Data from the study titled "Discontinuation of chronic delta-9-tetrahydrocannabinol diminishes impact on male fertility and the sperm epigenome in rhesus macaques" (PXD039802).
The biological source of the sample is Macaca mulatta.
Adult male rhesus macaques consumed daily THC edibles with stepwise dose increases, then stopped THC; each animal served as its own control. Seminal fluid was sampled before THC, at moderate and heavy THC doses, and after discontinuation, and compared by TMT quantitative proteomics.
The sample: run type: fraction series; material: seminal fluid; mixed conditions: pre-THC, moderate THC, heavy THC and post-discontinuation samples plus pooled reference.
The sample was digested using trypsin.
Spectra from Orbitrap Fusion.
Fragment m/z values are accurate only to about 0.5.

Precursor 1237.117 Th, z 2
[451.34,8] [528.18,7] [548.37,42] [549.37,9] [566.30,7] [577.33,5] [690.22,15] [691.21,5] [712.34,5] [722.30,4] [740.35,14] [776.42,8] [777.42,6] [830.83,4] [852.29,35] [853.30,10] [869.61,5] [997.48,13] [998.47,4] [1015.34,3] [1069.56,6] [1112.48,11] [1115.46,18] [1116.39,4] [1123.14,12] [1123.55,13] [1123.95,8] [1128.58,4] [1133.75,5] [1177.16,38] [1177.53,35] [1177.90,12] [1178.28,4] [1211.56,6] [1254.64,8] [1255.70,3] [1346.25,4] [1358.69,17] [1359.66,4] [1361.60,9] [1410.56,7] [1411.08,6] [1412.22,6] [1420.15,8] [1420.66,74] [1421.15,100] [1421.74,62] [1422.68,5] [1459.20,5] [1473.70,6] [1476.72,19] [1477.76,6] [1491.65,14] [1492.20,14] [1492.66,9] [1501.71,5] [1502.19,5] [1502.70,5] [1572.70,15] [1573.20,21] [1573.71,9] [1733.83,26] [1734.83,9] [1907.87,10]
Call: [TMTpro]-ANSYPYDFVDC[Carbamidomethyl]SAIDK[TMTpro]
Estimated probability: 99%
Elemental formula: C98[13C]14H167N21[15N]4O35S
Share of listed intensity explained: 23%
Bond coverage: 9 of 15
Measured neutral mass: 2472.219 Da
Residues whose order the peaks leave open: A1-S3, P5-Y6, C11-I14
Marked peaks:
451.34,y1
566.30,y2
577.33,b3
712.34,a4
722.30,b4-H2O
740.35,b4
997.48,y6
998.47,y6 iso1
1112.48,y7
1115.46,b7
1116.39,b7 iso1
1211.56,y8
1358.69,y9
1359.66,y9 iso1
1361.60,b9
1473.70,y10
1476.72,b10
1477.76,b10 iso1
1733.83,y12
1734.83,y12 iso1
1907.87,b14